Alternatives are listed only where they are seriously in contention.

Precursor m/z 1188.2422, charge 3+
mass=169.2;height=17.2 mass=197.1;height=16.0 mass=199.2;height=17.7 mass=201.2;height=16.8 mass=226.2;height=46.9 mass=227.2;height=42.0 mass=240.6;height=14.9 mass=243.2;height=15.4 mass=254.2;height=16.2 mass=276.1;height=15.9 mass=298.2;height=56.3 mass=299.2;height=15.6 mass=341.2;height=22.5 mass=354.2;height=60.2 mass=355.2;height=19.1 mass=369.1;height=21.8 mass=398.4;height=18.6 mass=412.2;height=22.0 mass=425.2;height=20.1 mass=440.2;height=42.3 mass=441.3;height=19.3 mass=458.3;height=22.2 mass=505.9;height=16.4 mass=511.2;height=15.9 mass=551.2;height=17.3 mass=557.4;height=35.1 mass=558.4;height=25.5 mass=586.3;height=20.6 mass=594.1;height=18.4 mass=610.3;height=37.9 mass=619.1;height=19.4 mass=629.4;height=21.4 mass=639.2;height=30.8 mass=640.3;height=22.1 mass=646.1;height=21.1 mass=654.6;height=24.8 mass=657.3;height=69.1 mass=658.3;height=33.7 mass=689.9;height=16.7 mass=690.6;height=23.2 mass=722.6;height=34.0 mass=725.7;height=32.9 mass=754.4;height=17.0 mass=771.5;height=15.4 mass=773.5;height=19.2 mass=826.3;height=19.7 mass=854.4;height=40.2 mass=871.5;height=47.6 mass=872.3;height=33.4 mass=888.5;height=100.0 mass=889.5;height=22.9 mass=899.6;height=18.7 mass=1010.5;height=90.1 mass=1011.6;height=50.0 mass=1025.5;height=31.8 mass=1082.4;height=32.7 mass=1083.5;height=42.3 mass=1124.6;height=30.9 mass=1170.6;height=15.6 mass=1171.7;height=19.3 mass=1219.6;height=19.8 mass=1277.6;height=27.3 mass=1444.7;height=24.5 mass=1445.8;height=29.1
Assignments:
276.1	y2
440.2	b4-NH3
505.9	b9++
586.3	b5
610.3	y11++
619.1	b11++
629.4	a6
654.6	b12++
657.3	b6
658.3	b6 13C
689.9	b13++
725.7	b14++
754.4	b7
871.5	y17++
888.5	y8
889.5	y8 13C
1010.5	b9
1011.6	b9 13C
1025.5	y9
1082.4	y10
1219.6	y11
1277.6	y26++
1444.7	y14
Match: KAQEEAPQQPEAAAAVTTPVTPAGHGHPEANSNEK
Confidence: 99%
Modifications: none | Elemental formula: C150H236N46O55 | Theoretical neutral mass: 3561.7084 Da | Intensity explained: 44% | Bonds covered: 15 of 34 | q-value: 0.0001 | Neutral mass: 3561.705 Da | Order not shown by the fragments: K1-E5, P10-E11, A15-T18, P19-T21, P22-G24, P28-N33, E34-K35

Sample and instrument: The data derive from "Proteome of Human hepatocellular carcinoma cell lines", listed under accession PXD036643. Sample organism: Homo sapiens. The sample: run type: fraction series; strain: HCCLM3; material: cultured cells; health: hepatocellular carcinoma; medium: DMEM with 10% fetal bovine serum; extract: whole-cell lysate tryptic peptides, high-pH reversed-phase fractionated; fraction: 3. The protease here was trypsin. Instrument: Q Exactive HF, HCD. Low-resolution MS/MS; allow 0.5 m/z on fragment masses.